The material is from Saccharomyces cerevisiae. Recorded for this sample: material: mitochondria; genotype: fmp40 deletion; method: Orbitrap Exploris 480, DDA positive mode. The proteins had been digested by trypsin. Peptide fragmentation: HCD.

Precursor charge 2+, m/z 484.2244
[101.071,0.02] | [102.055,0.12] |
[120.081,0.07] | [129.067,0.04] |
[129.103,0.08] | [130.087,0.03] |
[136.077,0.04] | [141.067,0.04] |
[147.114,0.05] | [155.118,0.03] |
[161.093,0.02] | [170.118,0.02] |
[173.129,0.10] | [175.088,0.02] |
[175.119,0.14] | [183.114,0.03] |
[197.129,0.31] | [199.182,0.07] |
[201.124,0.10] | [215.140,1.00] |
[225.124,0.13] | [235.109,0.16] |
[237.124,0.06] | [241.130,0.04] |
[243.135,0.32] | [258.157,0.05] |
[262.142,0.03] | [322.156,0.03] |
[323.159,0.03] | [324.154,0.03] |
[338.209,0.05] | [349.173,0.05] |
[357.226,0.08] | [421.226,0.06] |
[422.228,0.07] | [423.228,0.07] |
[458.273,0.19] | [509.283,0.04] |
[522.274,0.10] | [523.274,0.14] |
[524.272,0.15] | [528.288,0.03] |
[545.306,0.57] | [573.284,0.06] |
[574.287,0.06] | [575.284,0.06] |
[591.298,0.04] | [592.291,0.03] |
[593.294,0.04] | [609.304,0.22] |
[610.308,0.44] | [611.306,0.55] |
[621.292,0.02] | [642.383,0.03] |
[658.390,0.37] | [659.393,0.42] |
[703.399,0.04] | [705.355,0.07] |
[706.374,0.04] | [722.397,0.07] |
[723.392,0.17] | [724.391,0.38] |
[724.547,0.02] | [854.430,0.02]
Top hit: DFNELSDK
Certainty: very likely, 90%
PTMs: none
Chemical formula: C41H62N10O17
Monoisotopic mass: 966.4294 Da
Precursor mass error: +5.0 ppm
Intensity explained: 9%
Bond coverage: 5 of 7
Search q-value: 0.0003
From protein: Mitochondrial outer membrane protein OM45 (OM45, P16547)
Protein positions: 181-188
Taxon: Saccharomyces cerevisiae
Observed mass: 966.434 Da
Residues the ladder does not order: D1-F2, E4-L5
Peak annotations:
* 102.06 = imm. E
* 120.08 = imm. F
* 129.10 = y1-H2O+
* 130.09 = y1-NH3+
* 147.11 = y1+
* 235.11 = a2+
* 262.14 = y2+
* 349.17 = y3+
* 573.28 = y5-H2O+
* 591.30 = y5+
* 705.36 = y6+